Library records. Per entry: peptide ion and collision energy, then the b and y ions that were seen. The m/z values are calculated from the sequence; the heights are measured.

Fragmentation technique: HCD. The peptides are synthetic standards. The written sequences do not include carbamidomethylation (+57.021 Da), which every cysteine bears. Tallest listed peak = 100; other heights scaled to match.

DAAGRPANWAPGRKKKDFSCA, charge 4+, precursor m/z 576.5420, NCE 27
187.071 : 19 = b2
250.086 : 3 = y2
431.896 : 2 = y11³⁺
470.225 : 5 = b9²⁺
471.231 : 3 = b5
568.284 : 8 = b6
647.340 : 38 = y11²⁺
682.687 : 35 = y18³⁺
682.859 : 8 = y12²⁺
706.366 : 100 = y19³⁺
730.045 : 9 = y20³⁺
753.364 : 6 = b8
775.898 : 6 = y13²⁺

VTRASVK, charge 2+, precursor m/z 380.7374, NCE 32
147.113 : 91 = y1
201.123 : 6 = b2
246.181 : 9 = y2
258.150 : 9 = b5²⁺
331.203 : 7 = y6²⁺
333.213 : 2 = y3
357.224 : 12 = b3
404.250 : 3 = y4
428.262 : 7 = b4
515.294 : 100 = b5
560.352 : 10 = y5
614.362 : 72 = b6
661.399 : 43 = y6

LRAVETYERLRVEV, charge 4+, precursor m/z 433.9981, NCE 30
118.086 : 13 = y1
270.192 : 24 = b2
341.230 : 41 = b3
440.298 : 43 = b4
450.767 : 8 = y7²⁺
532.298 : 46 = y8²⁺
540.634 : 14 = y13³⁺
569.341 : 17 = b5
582.822 : 100 = y9²⁺
647.344 : 59 = y10²⁺
670.388 : 10 = b6

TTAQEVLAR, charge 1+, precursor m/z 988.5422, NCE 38
175.119 : 100 = y1
203.103 : 23 = b2
246.156 : 11 = y2
274.140 : 6 = b3
359.240 : 11 = y3
402.198 : 22 = b4
458.309 : 38 = y4
531.241 : 45 = b5
587.351 : 8 = y5
630.309 : 17 = b6
715.410 : 4 = y6
786.447 : 5 = y7
887.495 : 9 = y8

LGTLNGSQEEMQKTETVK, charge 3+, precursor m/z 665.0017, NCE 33
147.113 : 58 = y1
171.113 : 33 = b2
246.181 : 21 = y2
272.160 : 46 = b3
347.229 : 19 = y3
577.319 : 29 = y5
705.414 : 33 = y6
719.348 : 30 = y12²⁺
747.859 : 61 = y13²⁺
804.880 : 100 = y14²⁺
833.473 : 20 = y7
861.422 : 26 = y15²⁺
940.457 : 24 = y17²⁺
964.513 : 34 = y8
1093.556 : 31 = y9
1222.598 : 24 = y10

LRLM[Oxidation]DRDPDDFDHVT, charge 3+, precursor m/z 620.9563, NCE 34
110.071 : 79 = H immonium
120.066 : 4 = y1
219.134 : 6 = y2
270.192 : 2 = b2
356.193 : 2 = y3
401.224 : 1 = b6²⁺
458.737 : 17 = b7²⁺
530.312 : 1 = b4
564.777 : 8 = b9²⁺
618.288 : 1 = y5
622.290 : 27 = b10²⁺
645.339 : 3 = b5
695.825 : 5 = b11²⁺
733.315 : 1 = y6
753.338 : 100 = b12²⁺
801.440 : 1 = b6
821.868 : 14 = b13²⁺
916.467 : 1 = b7
945.395 : 1 = y8

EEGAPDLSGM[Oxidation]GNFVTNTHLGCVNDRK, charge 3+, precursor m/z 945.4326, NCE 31
259.092 : 25 = b2
303.214 : 65 = y2
316.114 : 86 = b3
387.151 : 26 = b4
418.241 : 6 = y3
481.248 : 5 = y8²⁺
532.284 : 19 = y4
549.777 : 14 = y9²⁺
600.301 : 10 = y10²⁺
631.352 : 15 = y5
657.323 : 8 = y11²⁺
707.846 : 19 = y12²⁺
712.315 : 6 = b7
757.381 : 20 = y13²⁺
791.383 : 12 = y6
830.915 : 16 = y14²⁺
848.404 : 100 = y7
887.936 : 13 = y15²⁺
916.447 : 49 = y16²⁺
961.488 : 43 = y8
989.965 : 13 = y17²⁺
1018.475 : 54 = y18²⁺
1061.991 : 84 = y19²⁺
1098.547 : 37 = y9
1118.534 : 36 = y20²⁺
1176.047 : 27 = y21²⁺
1199.595 : 17 = y10
1224.573 : 98 = y22²⁺
1288.603 : 12 = y24²⁺
1313.638 : 14 = y11
1414.686 : 36 = y12
1513.754 : 12 = y13

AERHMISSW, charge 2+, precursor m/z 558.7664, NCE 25
201.087 : 2 = b2
205.097 : 84 = y1
247.627 : 1 = b4²⁺
292.129 : 60 = y2
313.147 : 10 = b5²⁺
357.188 : 9 = b3
369.689 : 26 = b6²⁺
379.161 : 29 = y3
413.205 : 37 = b7²⁺
456.721 : 39 = b8²⁺
458.727 : 9 = y7²⁺
492.245 : 7 = y4
494.247 : 16 = b4
523.248 : 3 = y8²⁺
623.286 : 3 = y5
625.287 : 41 = b5
738.372 : 100 = b6
760.345 : 4 = y6
825.404 : 41 = b7
912.436 : 38 = b8
916.446 : 5 = y7

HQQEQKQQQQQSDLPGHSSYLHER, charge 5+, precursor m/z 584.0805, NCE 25
175.119 : 2 = y1
221.114 : 2 = y3²⁺
262.117 : 2 = b4²⁺
266.125 : 5 = b2
277.656 : 1 = y4²⁺
304.162 : 2 = y2
326.146 : 2 = b5²⁺
343.502 : 3 = y8³⁺
345.837 : 2 = b8³⁺
388.523 : 9 = b9³⁺
390.193 : 1 = b6²⁺
394.860 : 43 = y10³⁺
431.209 : 14 = b10³⁺
432.555 : 29 = y11³⁺
441.220 : 6 = y3
446.220 : 3 = y7²⁺
454.223 : 3 = b7²⁺
470.897 : 1 = y12³⁺
473.896 : 12 = b11³⁺
499.908 : 3 = y13³⁺
502.906 : 9 = b12³⁺
514.749 : 8 = y8²⁺
518.252 : 13 = b8²⁺
523.226 : 5 = b4
541.249 : 4 = b13³⁺
542.594 : 2 = y14³⁺
543.260 : 10 = y9²⁺
554.305 : 2 = y4
578.943 : 2 = b14³⁺
582.281 : 19 = b9²⁺
585.280 : 4 = y15³⁺
591.786 : 100 = y10²⁺
627.966 : 1 = y16³⁺
646.311 : 12 = b10²⁺
648.328 : 13 = y11²⁺
651.284 : 6 = b5
675.988 : 1 = b17³⁺
705.842 : 14 = y12²⁺
710.340 : 5 = b11²⁺
717.368 : 1 = y5
749.358 : 32 = y13²⁺
753.856 : 1 = b12²⁺
756.037 : 1 = y19³⁺
779.379 : 2 = b6
788.363 : 2 = b20³⁺
804.400 : 4 = y6
811.369 : 31 = b13²⁺
813.387 : 9 = y14²⁺
867.911 : 4 = b14²⁺
877.416 : 1 = y15²⁺
891.432 : 3 = y7
1085.512 : 1 = y9
1182.565 : 1 = y10

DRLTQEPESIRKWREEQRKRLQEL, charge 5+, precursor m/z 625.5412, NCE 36
132.102 : 28 = y1
243.637 : 5 = b4²⁺
272.135 : 29 = b2
307.666 : 9 = b5²⁺
372.188 : 5 = b6²⁺
385.219 : 24 = b3
486.267 : 65 = b4
535.825 : 87 = y8²⁺
599.324 : 41 = b14³⁺
600.339 : 28 = y13³⁺
600.346 : 28 = y9²⁺
614.326 : 100 = b5
642.338 : 10 = b15³⁺
652.373 : 12 = y14³⁺
664.868 : 10 = y10²⁺
685.352 : 37 = b16³⁺
719.078 : 19 = y16³⁺
727.392 : 5 = b12²⁺
743.368 : 77 = b6
762.093 : 13 = y17³⁺
786.483 : 10 = y6
794.444 : 78 = y18³⁺
837.458 : 15 = y19³⁺